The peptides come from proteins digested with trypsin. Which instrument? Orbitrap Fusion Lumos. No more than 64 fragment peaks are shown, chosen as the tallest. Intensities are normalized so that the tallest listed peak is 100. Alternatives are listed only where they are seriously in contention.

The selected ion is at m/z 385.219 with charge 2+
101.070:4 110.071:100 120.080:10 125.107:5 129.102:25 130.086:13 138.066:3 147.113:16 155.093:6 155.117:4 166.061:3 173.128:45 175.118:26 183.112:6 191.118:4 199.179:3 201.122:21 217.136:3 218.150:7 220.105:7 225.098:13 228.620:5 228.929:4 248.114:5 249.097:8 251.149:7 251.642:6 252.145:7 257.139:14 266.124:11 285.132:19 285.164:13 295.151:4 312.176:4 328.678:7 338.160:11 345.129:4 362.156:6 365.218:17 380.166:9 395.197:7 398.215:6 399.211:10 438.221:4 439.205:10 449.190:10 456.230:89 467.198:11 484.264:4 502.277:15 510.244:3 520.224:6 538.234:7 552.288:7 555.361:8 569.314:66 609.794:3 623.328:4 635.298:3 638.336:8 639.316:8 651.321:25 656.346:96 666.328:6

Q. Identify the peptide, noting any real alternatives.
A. LSLGSHR
Posterior probability: 0.99

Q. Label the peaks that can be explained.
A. 110.071 [imm H], 656.346 [y6], 456.230 [y4], 569.314 [y5], 173.128 [a2], 175.118 [y1], 201.122 [b2], 225.098 [internal SH], 285.164 [y5++], 399.211 [y3], 439.205 [y4-NH3], 639.316 [y6-NH3], 638.336 [y6-H2O], 220.105 [y4-NH3++], 552.288 [y5-NH3], 328.678 [y6++], 183.112 [b2-H2O], 228.620 [y4++], 295.151 [y2-NH3], 312.176 [y2], 438.221 [y4-H2O]

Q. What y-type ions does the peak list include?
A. y1, y2, y3, y4, y5 and y6.

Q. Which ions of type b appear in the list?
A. b2.

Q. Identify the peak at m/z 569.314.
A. The peak at m/z 569.314 is the ion y5, which here means the last 5 residues (LGSHR), charge 1+.

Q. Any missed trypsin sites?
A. Missed sites: 0.